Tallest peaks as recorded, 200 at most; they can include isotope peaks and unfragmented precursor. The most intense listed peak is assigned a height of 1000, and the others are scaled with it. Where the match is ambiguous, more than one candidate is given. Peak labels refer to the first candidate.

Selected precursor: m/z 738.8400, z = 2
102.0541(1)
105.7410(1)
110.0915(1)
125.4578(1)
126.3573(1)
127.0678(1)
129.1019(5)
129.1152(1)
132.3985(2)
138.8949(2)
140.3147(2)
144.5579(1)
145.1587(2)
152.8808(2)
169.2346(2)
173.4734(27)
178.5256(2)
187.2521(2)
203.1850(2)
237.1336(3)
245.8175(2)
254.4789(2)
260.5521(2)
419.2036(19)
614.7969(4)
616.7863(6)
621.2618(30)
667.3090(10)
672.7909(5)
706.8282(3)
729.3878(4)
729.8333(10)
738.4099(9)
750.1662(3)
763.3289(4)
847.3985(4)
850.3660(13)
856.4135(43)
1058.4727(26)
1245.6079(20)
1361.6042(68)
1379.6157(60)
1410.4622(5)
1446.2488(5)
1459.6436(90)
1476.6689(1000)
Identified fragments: 856.4135 [y(8)] | 1058.4727 [y(10)] | 419.2036 [b(3)] | 621.2618 [b(5)] | 763.3289 [b(7)] | 850.3660 [b(8)] | 616.7863 [b(11)++] | 1361.6042 [b(12)] | 672.7909 [b(12)-NH3++] | 129.1152 [a(1)] | 729.8333 [precursor-H2O++] | 1476.6689 [precursor] | 102.0541 [E immonium]
Proposed peptides:
1) RFDSDAASPREEP - strong
PTMs: none
Molecular formula: C61H93N19O24
Precursor mass error: +0.9 ppm
Share of listed intensity explained: 81%
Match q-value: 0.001
Protein match: HLA class I histocompatibility antigen, B alpha chain (HLA-B, P01889)
Residues: 59-71
Precursor neutral mass: 1475.665 Da
Order taken from the database: R1-D3, S4-D5, P9-E11

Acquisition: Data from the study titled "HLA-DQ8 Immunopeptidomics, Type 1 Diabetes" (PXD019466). This sample is of Homo sapiens origin. Conditions of this sample: material: B lymphoblastoid cells (EBV-transformed), HLA-DQ8 immunopurified peptides; extract: anti-HLA-DQ immunoaffinity, acid elution. The peptides were measured without protease digestion. Instrument | Orbitrap Fusion.